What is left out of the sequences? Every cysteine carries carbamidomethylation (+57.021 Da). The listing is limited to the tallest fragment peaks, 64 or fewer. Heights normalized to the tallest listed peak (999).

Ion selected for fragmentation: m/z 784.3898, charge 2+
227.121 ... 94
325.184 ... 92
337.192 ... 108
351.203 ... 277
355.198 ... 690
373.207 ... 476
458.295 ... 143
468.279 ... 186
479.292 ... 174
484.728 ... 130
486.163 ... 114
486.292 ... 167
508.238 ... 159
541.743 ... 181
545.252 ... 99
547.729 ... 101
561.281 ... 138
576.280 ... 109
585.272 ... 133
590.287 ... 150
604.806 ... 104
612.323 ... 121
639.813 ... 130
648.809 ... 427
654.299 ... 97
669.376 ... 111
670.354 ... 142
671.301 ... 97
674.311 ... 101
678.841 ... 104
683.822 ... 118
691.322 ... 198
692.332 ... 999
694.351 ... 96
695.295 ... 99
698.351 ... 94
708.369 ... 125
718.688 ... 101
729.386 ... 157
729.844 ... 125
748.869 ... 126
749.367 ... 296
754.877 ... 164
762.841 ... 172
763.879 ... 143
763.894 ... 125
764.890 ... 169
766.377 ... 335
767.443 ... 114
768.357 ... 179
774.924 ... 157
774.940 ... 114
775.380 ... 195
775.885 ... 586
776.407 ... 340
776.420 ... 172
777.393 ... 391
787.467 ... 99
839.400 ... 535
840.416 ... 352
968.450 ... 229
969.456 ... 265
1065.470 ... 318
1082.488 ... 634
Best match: ALTAINEM[Oxidation]NDKFGK
Conf.: 90%
Other possibilities: -
PTMs: oxidation on M8 | Formula: C67H110N18O23S | Mass error: -3.9 ppm | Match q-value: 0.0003 | Precursor neutral mass: 1566.765 Da
Fragment ions: y3 (351.20), y4 (479.29), y6 (708.37), y12^2+ (692.33), y13^2+ (748.87), y12-17^2+ (683.82), b12-17^2+ (674.31), precursor-18^2+ (775.38), precursor-17^2+ (775.89)

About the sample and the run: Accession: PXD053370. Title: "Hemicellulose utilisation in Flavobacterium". Organism(s): Flavobacterium sp. F52. Conditions of this sample: material: whole cells; medium: minimal A medium with glucose. The digestion used trypsin. These spectra were measured on Orbitrap Fusion.